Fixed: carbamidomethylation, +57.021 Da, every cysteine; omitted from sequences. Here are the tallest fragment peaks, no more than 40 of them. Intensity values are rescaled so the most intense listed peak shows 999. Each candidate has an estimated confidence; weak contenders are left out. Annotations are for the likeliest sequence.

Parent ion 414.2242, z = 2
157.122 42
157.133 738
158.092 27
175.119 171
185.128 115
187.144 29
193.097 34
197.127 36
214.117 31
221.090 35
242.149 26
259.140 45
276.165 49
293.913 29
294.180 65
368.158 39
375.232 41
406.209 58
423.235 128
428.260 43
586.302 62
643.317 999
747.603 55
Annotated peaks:
a2 157.13
y1-NH3 158.09
y1 175.12
b2 185.13
internal-GY-CO 193.10
internal-GY 221.09
b3 242.15
y2-NH3 259.14
y2 276.17
internal-GYF 368.16
y3-NH3 406.21
y3 423.24
y4 586.30
y5 643.32
Putative peptide: AIGYFTR - 99%
Modified residues: none; Monoisotopic mass: 826.4337 Da; Precursor error: +0.1 ppm; Backbone bonds with an ion: 5 of 6; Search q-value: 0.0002; Observed mass: 826.434 Da

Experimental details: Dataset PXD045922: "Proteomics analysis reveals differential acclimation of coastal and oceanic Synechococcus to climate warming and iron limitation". Sample details: organism: Synechococcus sp; material: cells; medium: Aquil synthetic seawater. Digestion was done with trypsin. Spectra were acquired on Q Exactive.